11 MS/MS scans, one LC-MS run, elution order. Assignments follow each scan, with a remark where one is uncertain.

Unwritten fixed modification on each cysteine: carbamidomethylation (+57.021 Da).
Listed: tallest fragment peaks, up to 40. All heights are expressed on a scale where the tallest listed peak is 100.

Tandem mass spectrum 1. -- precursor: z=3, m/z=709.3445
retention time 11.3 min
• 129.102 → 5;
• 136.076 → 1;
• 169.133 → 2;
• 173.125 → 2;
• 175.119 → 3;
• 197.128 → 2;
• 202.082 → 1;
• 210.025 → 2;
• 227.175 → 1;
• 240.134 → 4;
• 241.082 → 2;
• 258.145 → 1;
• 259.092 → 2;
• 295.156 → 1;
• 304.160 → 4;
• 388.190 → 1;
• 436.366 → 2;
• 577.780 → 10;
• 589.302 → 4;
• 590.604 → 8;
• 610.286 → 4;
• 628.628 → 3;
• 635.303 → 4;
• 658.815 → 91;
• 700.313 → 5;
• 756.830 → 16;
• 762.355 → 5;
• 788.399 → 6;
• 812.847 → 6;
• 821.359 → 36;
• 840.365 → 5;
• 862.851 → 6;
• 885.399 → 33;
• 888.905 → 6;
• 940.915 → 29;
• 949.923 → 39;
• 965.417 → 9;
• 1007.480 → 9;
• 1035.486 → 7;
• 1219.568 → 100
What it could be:
#1 LLEKENEDLHEADREER at M+1, very high, 99%
Assignments:
* 175.12 = y1
* 304.16 = y2
* 589.30 = y4
* 295.16 = y4^2
* 388.19 = y6^2
* 577.78 = y9^2
* 635.30 = y10^2
* 756.83 = y12^2
* 821.36 = y13^2
* 885.40 = y14^2
* 590.60 = y14^3
* 949.92 = y15^2
* 227.18 = b2
* 812.85 = y13-17^2
* 940.92 = y15-18^2

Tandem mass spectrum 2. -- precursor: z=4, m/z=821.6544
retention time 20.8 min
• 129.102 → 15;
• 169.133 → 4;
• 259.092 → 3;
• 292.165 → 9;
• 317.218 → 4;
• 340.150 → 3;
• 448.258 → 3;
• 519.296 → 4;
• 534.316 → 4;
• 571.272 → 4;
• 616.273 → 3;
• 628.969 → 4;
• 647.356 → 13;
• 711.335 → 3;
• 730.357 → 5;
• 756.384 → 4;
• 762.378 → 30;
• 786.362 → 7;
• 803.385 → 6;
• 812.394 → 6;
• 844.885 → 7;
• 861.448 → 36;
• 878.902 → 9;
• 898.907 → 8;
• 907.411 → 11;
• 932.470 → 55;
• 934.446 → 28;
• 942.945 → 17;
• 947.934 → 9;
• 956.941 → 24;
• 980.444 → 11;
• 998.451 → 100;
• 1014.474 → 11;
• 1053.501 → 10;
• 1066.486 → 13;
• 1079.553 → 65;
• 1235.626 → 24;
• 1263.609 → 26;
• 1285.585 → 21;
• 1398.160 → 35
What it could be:
#1 YKPVSGTEGKEEGEGKGQGEGVFAVDQAMAVK at M+1, high, 90%
Assignments:
* 317.22 = y3
* 448.26 = y4
* 519.30 = y5
* 647.36 = y6
* 762.38 = y7
* 861.45 = y8
* 1079.55 = y10
* 1398.16 = y28^2
* 292.17 = b2
* 129.10 = y1-18
* 259.09 = internal-EE
* 571.27 = internal-PVSGTE

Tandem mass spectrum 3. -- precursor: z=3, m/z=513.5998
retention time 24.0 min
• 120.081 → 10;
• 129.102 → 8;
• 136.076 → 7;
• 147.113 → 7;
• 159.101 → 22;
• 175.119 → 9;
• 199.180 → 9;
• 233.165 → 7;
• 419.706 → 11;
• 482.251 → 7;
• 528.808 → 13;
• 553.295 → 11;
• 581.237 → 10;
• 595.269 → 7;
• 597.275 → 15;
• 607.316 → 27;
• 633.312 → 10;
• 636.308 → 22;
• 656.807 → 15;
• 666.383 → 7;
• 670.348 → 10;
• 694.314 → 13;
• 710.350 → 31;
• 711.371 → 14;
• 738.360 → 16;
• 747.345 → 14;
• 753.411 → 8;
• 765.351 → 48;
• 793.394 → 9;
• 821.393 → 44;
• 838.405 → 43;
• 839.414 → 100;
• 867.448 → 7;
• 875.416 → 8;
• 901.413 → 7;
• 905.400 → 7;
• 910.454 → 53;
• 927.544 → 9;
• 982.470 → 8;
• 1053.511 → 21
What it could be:
#1 ILVCADGATSPLATK plus a sodium ion in place of a proton (+21.982 Da), site not determined, low, 40%
Assignments:
* 147.11 = y1
* 982.47 = y10
* 1053.51 = y11
* 656.81 = y13^2
* 694.31 = b6
* 129.10 = y1-18
* 905.40 = b9-18
* 199.18 = a2

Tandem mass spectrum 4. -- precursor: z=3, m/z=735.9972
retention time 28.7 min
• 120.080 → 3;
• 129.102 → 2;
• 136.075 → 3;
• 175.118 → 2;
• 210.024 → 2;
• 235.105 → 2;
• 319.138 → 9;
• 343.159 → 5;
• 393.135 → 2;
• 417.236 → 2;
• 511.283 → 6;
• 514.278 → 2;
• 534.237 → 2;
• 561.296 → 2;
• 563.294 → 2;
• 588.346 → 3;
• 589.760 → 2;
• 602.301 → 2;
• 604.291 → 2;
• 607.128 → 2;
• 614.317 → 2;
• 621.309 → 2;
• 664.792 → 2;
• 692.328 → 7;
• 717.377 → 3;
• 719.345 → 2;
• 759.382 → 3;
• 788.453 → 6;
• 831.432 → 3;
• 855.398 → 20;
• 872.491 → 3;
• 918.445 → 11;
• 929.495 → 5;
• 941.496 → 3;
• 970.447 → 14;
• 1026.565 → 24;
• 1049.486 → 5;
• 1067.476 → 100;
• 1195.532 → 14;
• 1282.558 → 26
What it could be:
#1 NGFVLNDYSQPDYEEMKR at M+1, moderate, 65%
#2 NGFVLN(deam)DYSQPDYEEMKR, very low, 30%
The 1 Da shift has two readings: isotope or deamidation.
Assignments (top candidate):
* 175.12 = y1
* 563.29 = y4
* 692.33 = y5
* 855.40 = y6
* 1067.48 = y8
* 534.24 = y8^2
* 1195.53 = y9
* 1282.56 = y10
* 319.14 = b3
* 589.76 = y9-17^2
* 343.16 = internal-LND
* 393.14 = internal-NDY
* 120.08 = imm(F)
* 136.08 = imm(Y)

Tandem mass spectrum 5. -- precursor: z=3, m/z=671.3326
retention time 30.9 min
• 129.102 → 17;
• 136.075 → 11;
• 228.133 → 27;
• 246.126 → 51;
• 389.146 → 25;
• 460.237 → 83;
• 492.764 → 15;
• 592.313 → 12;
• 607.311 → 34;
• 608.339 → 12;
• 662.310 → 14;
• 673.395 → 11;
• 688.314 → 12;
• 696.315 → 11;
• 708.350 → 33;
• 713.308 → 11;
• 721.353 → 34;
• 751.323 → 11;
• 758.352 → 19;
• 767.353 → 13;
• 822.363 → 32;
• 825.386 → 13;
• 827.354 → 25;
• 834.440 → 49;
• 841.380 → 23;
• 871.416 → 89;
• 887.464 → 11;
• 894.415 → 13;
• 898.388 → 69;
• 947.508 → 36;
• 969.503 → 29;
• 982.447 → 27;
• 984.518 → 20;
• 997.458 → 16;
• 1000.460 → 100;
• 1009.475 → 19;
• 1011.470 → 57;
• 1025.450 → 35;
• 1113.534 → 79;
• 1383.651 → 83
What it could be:
#1 AQVHGVELPAWAM(ox)QDDVK at M+2, high, 90%
Assignments:
* 751.32 = y6
* 822.36 = y7
* 592.31 = b6
* 721.35 = b7
* 834.44 = b8
* 825.39 = b15^2
* 129.10 = y1-18
* 984.52 = b10-18
* 492.76 = b10-18^2

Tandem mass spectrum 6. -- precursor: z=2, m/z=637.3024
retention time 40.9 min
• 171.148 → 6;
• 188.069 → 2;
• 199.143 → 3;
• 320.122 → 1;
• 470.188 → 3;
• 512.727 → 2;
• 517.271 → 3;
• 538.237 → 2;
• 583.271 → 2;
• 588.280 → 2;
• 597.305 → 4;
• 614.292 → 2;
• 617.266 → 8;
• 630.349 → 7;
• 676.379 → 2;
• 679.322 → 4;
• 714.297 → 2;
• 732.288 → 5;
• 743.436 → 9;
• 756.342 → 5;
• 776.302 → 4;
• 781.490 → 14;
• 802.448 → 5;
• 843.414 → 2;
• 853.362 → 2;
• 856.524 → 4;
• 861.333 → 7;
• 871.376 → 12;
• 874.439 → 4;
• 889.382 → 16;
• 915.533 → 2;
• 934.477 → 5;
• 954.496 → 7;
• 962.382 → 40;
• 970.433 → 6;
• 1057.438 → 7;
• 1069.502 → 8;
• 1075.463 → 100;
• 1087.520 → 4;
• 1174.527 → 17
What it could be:
#1 VVLTEDFKDW with a sodium ion in place of a proton (+21.982 Da) (unlocalised), high, 90%
Assignments:
* 320.12 = y2
* 732.29 = y5
* 861.33 = y6
* 962.38 = y7
* 1075.46 = y8
* 538.24 = y8^2
* 1174.53 = y9
* 199.14 = b2
* 679.32 = b6
* 1069.50 = b9
* 171.15 = a2

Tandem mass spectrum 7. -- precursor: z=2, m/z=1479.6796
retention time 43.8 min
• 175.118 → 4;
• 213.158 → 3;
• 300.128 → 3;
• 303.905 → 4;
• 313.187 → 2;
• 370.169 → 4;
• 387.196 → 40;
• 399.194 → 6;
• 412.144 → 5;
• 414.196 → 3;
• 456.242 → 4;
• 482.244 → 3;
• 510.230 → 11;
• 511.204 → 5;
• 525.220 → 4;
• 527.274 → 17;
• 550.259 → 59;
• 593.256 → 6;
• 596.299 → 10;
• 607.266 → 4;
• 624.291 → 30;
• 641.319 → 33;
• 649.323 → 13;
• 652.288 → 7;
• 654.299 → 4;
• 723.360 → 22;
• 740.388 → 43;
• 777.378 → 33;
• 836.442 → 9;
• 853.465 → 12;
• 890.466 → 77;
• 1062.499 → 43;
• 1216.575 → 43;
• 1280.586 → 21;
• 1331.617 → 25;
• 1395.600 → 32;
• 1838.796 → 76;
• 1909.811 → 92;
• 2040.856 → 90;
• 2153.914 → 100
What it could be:
#1 VIENANVIMATYQDDAM(ox)GDIQVYPDR at M+1, high, 95%
Assignments:
* 175.12 = y1
* 387.20 = y3
* 550.26 = y4
* 649.32 = y5
* 777.38 = y6
* 890.47 = y7
* 1062.50 = y9
* 1280.59 = y11
* 1395.60 = y12
* 213.16 = b2
* 456.24 = b4
* 527.27 = b5
* 641.32 = b6
* 740.39 = b7
* 853.47 = b8
* 370.17 = y3-17
* 1331.62 = y12-64
* 1838.80 = y16-64
* 624.29 = b6-17
* 723.36 = b7-17
* 836.44 = b8-17
* 300.13 = internal-NAN
* 399.19 = internal-NANV
* 414.20 = internal-GDIQ

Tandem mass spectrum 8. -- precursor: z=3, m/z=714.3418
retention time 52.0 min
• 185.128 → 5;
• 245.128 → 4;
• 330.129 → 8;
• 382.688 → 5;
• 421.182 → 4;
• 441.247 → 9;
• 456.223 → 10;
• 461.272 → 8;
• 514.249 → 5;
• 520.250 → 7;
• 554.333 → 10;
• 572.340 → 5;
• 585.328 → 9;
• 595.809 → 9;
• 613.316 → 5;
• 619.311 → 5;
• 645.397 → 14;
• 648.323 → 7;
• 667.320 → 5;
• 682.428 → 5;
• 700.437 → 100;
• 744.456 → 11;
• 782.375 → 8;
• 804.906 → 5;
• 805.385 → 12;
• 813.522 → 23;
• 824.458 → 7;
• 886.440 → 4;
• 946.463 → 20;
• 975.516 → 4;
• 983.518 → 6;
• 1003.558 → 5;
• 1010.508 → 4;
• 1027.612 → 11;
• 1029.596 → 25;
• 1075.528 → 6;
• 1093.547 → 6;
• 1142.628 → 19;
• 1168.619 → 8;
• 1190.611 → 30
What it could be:
#1 MNTWPYGTPPGPGIADFIGK with a sodium ion in place of a proton (+21.982 Da); the site is not settled, very low, 35%
Assignments:
* 1093.55 = y11
* 1190.61 = y12
* 595.81 = y12^2
* 804.91 = y16^2

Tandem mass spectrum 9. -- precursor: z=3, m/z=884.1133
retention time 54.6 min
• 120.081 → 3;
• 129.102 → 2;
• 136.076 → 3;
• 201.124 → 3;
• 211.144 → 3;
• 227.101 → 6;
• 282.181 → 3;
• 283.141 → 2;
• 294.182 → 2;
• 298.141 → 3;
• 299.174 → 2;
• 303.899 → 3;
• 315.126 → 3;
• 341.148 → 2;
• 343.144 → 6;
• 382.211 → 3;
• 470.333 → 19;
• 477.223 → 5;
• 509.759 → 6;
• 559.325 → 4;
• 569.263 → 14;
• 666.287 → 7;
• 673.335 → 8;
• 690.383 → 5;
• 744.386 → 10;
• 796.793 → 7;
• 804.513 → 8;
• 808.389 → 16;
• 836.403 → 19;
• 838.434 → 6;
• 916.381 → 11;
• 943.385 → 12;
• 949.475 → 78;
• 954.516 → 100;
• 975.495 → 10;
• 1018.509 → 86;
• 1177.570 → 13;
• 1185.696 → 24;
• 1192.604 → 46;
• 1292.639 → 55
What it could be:
#1 KGDAVAMYLPMNPELPIAM(ox)LACAR at M+2, high, 85%
Assignments:
* 477.22 = y4
* 808.39 = y7
* 1018.51 = y9
* 509.76 = y9^2
* 673.34 = b7
* 836.40 = b8
* 949.48 = b9
* 1177.57 = b11
* 954.52 = y9-64
* 283.14 = b3-18
* 282.18 = internal-PIA
* 343.14 = internal-PMN
* 136.08 = imm(Y)

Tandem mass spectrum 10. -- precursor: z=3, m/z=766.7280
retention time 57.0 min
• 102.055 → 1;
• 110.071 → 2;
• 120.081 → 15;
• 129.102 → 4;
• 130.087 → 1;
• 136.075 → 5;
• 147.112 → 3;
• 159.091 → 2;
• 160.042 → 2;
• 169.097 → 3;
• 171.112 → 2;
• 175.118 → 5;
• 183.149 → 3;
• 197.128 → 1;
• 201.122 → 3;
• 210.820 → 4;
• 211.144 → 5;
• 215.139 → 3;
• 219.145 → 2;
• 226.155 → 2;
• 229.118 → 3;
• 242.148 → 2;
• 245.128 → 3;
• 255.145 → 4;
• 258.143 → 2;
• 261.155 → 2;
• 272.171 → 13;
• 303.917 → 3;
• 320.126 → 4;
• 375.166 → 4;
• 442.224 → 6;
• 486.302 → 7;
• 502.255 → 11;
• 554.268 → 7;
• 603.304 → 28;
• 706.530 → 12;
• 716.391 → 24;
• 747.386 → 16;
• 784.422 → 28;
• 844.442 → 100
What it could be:
#1 VGVTEVTSASEFFVQITTEPR at M+1, high, 90%
Assignments:
* 175.12 = y1
* 272.17 = y2
* 502.26 = y4
* 603.30 = y5
* 716.39 = y6
* 844.44 = b9
* 255.15 = y2-17
* 129.10 = a2
* 197.13 = internal-IT-18
* 201.12 = internal-VT
* 215.14 = internal-IT
* 229.12 = internal-EV
* 242.15 = internal-QI
* 258.14 = internal-GVT
* 102.06 = imm(E)
* 120.08 = imm(F)

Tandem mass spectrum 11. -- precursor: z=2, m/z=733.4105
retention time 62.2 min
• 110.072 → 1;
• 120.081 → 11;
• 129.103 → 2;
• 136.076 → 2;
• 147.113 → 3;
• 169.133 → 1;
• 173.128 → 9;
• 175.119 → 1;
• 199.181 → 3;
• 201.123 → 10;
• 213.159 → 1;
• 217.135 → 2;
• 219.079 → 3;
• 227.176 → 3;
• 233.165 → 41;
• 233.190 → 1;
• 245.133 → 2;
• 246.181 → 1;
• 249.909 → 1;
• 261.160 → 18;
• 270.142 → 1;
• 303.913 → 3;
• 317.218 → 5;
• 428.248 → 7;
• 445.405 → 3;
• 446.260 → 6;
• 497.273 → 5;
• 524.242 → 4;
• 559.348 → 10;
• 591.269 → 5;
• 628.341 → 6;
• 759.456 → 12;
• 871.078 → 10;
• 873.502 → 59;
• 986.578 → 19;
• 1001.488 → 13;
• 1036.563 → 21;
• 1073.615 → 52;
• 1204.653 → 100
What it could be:
#1 FIMSINSLLEAVK at M+1, very high, 99%
Assignments:
* 147.11 = y1
* 246.18 = y2
* 317.22 = y3
* 446.26 = y4
* 559.35 = y5
* 759.46 = y7
* 873.50 = y8
* 986.58 = y9
* 1073.62 = y10
* 1204.65 = y11
* 261.16 = b2
* 129.10 = y1-18
* 428.25 = y4-18
* 233.17 = a2
* 173.13 = internal-SI-28
* 199.18 = internal-LL-28
* 201.12 = internal-SI
* 217.14 = internal-IM-28
* 219.08 = internal-MS
* 227.18 = internal-LL
* 245.13 = internal-IM
* 120.08 = imm(F)

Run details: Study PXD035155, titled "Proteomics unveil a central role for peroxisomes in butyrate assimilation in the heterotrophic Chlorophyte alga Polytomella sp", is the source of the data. The biological material was derived from Polytomella sp. SAG 198.80. Cleaved with trypsin. Analysis was carried out on Q Exactive HF.